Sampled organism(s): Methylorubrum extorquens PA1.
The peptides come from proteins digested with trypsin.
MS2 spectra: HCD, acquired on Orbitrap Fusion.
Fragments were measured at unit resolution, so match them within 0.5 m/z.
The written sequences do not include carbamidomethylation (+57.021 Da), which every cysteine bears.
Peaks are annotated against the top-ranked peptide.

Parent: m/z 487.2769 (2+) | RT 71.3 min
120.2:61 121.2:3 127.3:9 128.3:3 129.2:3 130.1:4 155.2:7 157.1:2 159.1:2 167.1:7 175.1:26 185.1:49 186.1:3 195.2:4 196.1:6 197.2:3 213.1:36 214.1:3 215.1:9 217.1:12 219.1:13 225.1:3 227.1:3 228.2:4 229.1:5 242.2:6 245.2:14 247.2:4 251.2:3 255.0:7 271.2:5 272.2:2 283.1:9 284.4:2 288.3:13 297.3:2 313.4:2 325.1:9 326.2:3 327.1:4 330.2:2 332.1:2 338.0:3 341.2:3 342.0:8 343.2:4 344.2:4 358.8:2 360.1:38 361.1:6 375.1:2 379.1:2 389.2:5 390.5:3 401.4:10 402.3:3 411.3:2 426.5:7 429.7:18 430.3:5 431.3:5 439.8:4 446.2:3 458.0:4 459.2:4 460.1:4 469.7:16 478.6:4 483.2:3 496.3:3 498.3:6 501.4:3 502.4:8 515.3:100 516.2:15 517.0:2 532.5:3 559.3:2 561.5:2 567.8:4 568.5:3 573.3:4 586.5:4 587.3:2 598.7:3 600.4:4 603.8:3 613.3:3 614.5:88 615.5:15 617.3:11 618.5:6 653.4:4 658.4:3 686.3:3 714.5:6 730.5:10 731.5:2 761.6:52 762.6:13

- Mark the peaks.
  {"175.1": "y(1) +R", "288.3": "y(2) +L", "401.4": "y(3) +I", "515.3": "y(4) +N", "614.5": "y(5) +V", "761.6": "y(6) +F", "429.7": "y(7) 2+ +P", "213.1": "b(2) +DP", "360.1": "b(3) +F", "459.2": "b(4) +V", "573.3": "b(5) +N", "686.3": "b(6) +I", "342.0": "b(3)-H2O", "185.1": "a(2)", "120.2": "F immonium", "361.1": "b(3) isotope", "402.3": "y(3) isotope", "516.2": "y(4) isotope", "615.5": "y(5) isotope", "762.6": "y(6) isotope"}

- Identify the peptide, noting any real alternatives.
  - DPFVNILR, 99%

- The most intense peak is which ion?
  Ion y(4) is the peak at m/z 515.3: the last 4 residues (NILR), charge 1+.

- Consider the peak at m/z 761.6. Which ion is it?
  What appears at m/z 761.6 is y(6), namely the last 6 residues (FVNILR), charge 1+.